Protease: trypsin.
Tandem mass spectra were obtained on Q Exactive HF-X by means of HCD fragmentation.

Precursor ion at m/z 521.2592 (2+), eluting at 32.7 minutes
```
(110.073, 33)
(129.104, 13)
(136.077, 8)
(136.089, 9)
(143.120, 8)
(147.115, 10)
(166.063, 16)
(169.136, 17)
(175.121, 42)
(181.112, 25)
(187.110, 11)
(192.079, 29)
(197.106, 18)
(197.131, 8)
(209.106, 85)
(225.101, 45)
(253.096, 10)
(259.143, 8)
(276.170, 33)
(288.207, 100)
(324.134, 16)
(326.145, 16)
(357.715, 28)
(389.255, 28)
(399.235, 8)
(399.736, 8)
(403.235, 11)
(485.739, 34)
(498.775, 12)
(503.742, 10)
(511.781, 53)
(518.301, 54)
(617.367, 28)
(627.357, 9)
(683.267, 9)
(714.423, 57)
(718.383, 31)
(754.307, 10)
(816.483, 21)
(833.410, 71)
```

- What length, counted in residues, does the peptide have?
  It contains 9 residues.

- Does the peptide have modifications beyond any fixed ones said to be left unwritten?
  Yes, it is modified: deamidation on N3.

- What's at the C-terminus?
  Arginine, symbol R.

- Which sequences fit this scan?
  AHN[+0.9840]SLDDLR 99%

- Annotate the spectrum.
  175.121 y1 | 288.207 y2 | 403.235 y3 | 718.383 y6 | 833.410 y7 | 485.739 y8++ | 209.106 b2 | 324.134 b3 | 754.307 b7 | 181.112 a2 | 225.101 HN[+0.9840]-CO internal | 253.096 HN[+0.9840] internal | 110.073 immonium H